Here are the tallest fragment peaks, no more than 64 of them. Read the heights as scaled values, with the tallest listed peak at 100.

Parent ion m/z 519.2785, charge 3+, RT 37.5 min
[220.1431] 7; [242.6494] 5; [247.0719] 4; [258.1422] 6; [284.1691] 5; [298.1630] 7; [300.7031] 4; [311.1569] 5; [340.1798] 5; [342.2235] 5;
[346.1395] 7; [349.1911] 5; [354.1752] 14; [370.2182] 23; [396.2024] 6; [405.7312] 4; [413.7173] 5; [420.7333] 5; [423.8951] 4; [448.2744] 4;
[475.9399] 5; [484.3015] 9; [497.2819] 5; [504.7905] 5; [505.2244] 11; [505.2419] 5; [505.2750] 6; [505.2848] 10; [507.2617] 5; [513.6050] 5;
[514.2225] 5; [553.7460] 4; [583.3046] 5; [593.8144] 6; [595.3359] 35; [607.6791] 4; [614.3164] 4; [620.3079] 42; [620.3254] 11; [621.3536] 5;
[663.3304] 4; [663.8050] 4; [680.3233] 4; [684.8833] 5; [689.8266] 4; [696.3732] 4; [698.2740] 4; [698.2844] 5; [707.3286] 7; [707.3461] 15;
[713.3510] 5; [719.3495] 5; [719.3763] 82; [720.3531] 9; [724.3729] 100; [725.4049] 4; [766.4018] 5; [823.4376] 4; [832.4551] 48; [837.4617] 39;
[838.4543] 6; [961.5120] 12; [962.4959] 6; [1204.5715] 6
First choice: VRNPQEIVDMVQK (secure, 99%)
Mods: none; Formula: C66H114N20O21S; Precursor mass error: -3.3 ppm; Matched intensity: 63%; Bond coverage: 6 of 12; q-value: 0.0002; Source protein: Elongation factor 2 (NEF87_001175, A0ABY6HN09); Protein positions: 4-16; Protein's organism: Candidatus Lokiarchaeum; Precursor neutral mass: 1554.814 Da
Labelled peaks:
[220.1431] 7 (unassigned); [242.6494] 5 (unassigned); [247.0719] 4 (unassigned); [258.1422] 6 (y2-NH3); [284.1691] 5 (unassigned); [298.1630] 7 (unassigned); [300.7031] 4 (unassigned); [311.1569] 5 (unassigned); [340.1798] 5 (unassigned); [342.2235] 5 (a3);
[346.1395] 7 (unassigned); [349.1911] 5 (unassigned); [354.1752] 14 (b6-NH3++); [370.2182] 23 (b3); [396.2024] 6 (unassigned); [405.7312] 4 (unassigned); [413.7173] 5 (unassigned); [420.7333] 5 (unassigned); [423.8951] 4 (unassigned); [448.2744] 4 (unassigned);
[475.9399] 5 (unassigned); [484.3015] 9 (unassigned); [497.2819] 5 (unassigned); [504.7905] 5 (unassigned); [505.2244] 11 (unassigned); [505.2419] 5 (unassigned); [505.2750] 6 (unassigned); [505.2848] 10 (y4); [507.2617] 5 (unassigned); [513.6050] 5 (prec-NH3+++);
[514.2225] 5 (unassigned); [553.7460] 4 (unassigned); [583.3046] 5 (unassigned); [593.8144] 6 (y10++); [595.3359] 35 (b5); [607.6791] 4 (unassigned); [614.3164] 4 (unassigned); [620.3079] 42 (y5); [620.3254] 11 (unassigned); [621.3536] 5 (unassigned);
[663.3304] 4 (unassigned); [663.8050] 4 (unassigned); [680.3233] 4 (unassigned); [684.8833] 5 (unassigned); [689.8266] 4 (unassigned); [696.3732] 4 (unassigned); [698.2740] 4 (unassigned); [698.2844] 5 (unassigned); [707.3286] 7 (unassigned); [707.3461] 15 (b6-NH3);
[713.3510] 5 (unassigned); [719.3495] 5 (unassigned); [719.3763] 82 (y6); [720.3531] 9 (unassigned); [724.3729] 100 (b6); [725.4049] 4 (unassigned); [766.4018] 5 (unassigned); [823.4376] 4 (unassigned); [832.4551] 48 (y7); [837.4617] 39 (b7);
[838.4543] 6 (unassigned); [961.5120] 12 (y8); [962.4959] 6 (unassigned); [1204.5715] 6 (unassigned)

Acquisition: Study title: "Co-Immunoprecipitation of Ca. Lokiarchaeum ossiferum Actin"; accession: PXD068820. Species sampled: Candidatus Lokiarchaeum ossiferum. Experimental condition: material: formaldehyde-crosslinked cell lysate; treatment: IgG beads (control); extract: immunoprecipitation, on-bead digest. The peptides result from digestion with trypsin. Run on timsTOF HT.